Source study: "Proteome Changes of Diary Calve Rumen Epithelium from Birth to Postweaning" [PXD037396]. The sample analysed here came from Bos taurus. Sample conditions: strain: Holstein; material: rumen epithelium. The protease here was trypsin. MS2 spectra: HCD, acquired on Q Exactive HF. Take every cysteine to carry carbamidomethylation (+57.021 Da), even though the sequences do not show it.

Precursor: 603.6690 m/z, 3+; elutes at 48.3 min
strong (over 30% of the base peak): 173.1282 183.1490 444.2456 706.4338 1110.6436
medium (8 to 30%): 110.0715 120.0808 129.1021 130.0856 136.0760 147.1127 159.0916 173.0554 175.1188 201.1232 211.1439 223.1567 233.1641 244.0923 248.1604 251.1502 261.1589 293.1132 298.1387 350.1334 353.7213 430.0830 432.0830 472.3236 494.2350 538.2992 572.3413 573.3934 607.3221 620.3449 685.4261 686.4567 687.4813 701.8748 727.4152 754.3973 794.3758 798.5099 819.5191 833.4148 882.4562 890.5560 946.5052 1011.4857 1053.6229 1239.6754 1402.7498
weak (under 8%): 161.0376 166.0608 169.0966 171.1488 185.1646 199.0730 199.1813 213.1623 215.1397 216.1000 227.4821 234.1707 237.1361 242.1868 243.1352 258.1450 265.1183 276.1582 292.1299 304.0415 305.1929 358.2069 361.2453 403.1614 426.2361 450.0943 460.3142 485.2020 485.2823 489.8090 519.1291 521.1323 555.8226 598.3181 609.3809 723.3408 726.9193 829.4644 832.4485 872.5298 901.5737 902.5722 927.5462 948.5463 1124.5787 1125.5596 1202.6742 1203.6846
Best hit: N(deam)GAIHIFQEIIKPAEK [0.98]
Modifications: deamidation on N1 | Chemical formula: C83H133N21O24 | Theoretical neutral mass: 1807.9832 Da | Explained intensity: 29% | Observed mass: 1807.985 Da
Peak labels: 444.2456 is y4, 129.1021 is y1-H2O, 244.0923 is b3, 110.0715 is immonium H, 120.0808 is immonium F, 147.1127 is y1, 685.4261 is y6, 1011.4857 is b9, 494.2350 is b5, 572.3413 is y5, 607.3221 is b6, 173.0554 is b2, 298.1387 is internal PAE, 882.4562 is b8, 754.3973 is b7, 798.5099 is y7, 130.0856 is y1-NH3, 727.4152 is y12^2+i, 426.2361 is y4-H2O, 216.1000 is a3, 927.5462 is y8, 1203.6846 is y10+i, 258.1450 is y2-H2O, 1202.6742 is y10, 1124.5787 is b10, 726.9193 is y12^2, 276.1582 is y2